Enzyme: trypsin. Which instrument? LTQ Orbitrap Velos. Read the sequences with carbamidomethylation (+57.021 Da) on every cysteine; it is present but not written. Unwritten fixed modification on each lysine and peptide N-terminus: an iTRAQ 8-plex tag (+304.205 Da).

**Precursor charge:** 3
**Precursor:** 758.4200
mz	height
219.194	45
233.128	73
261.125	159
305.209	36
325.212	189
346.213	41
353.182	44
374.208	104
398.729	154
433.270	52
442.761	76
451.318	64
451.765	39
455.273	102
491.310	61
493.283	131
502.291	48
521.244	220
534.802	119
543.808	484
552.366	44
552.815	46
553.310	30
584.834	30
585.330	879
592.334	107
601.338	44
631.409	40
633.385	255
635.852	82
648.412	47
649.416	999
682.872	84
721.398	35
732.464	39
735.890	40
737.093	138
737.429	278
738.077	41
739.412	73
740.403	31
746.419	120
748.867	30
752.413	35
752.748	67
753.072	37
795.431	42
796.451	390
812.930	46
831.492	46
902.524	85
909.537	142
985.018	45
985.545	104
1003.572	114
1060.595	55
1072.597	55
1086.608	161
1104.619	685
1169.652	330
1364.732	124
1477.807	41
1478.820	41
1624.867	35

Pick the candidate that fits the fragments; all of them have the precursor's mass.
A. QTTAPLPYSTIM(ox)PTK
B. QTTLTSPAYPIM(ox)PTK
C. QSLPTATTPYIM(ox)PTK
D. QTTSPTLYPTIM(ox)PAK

Selected: C, QSLPTATTPYIM(ox)PTK.

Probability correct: 90%
Explained peaks: 233.13: internal-PY-CO | 261.13: internal-PY | 325.21: y3^2 | 374.21: internal-PYI | 398.73: y4^2 | 433.27: b1 | 451.32: y1 | 455.27: y5^2 | 502.29: b2-H2O | 521.24: internal-PYIM(ox) | 552.37: y2 | 585.33: y7^2 | 631.41: y3-H2O | 633.39: b3 | 635.85: y8^2 | 649.42: y3 | 737.09: precursor-CH4SO^3 | 737.43: precursor-CH4SO^3 M+1 | 752.41: precursor-H2O^3 | 752.75: precursor-NH3^3 | 796.45: y4 | 831.49: b5 | 902.52: b6 | 909.54: y5 | 1003.57: b7 | 1072.60: y6 | 1086.61: b8-H2O | 1104.62: b8 | 1169.65: y7 | 1364.73: b10 | 1477.81: b11 | 1478.82: b11 M+1 | 1624.87: b12